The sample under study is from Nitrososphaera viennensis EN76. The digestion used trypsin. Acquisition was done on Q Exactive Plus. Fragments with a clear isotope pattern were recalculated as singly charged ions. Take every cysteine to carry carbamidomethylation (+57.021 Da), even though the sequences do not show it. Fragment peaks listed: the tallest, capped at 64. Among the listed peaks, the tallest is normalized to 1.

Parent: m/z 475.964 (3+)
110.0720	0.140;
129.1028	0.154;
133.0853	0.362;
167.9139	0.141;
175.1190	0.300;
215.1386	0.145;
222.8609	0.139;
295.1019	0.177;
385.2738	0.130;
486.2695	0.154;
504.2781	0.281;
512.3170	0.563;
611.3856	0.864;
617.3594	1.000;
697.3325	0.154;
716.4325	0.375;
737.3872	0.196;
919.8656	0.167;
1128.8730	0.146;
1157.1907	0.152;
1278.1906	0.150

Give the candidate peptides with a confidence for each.
RIIEVVVLESIR - 99%

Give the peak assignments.
y1 at 175.12; y4 at 504.28; y5 at 617.36; y6 at 716.43; b4 at 512.32; b5 at 611.39; y4-H2O at 486.27